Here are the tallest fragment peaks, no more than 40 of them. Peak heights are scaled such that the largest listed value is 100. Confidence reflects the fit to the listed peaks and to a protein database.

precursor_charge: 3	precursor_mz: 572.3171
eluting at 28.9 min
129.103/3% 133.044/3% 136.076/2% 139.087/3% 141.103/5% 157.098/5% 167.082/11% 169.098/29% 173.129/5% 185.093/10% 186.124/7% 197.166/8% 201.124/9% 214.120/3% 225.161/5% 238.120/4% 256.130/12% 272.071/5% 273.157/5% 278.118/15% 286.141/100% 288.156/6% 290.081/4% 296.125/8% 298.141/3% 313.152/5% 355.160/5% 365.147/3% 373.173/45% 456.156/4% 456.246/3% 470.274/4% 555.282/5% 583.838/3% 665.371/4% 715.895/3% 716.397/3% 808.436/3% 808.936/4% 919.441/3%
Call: VGGATYQVPVEVRPSR (90%)
Modified residues: none | Mass error: +7.7 ppm | Explained intensity: 13% | Backbone bonds with an ion: 7 of 15 | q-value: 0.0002 | Measured neutral mass: 1713.929 Da | Residues whose order the peaks leave open: Q7-V8, P9-R16
Peak identities:
| m/z | ion |
|---|---|
| 470.27 | y_8 2+ |
| 583.84 | y_10 2+ |
| 665.37 | y_11 2+ |
| 715.90 | y_12 2+ |
| 808.44 | y_15 2+ |
| 157.10 | b_2 |
| 214.12 | b_3 |
| 139.09 | b_2-H2O |
| 129.10 | a_2 |
| 186.12 | a_3 |
| 136.08 | imm(Y) |
| 716.40 | y_12 2+ isotope |
| 808.94 | y_15 2+ isotope |

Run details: Proteins were proteolysed with trypsin. Instrument: Q Exactive HF-X, HCD.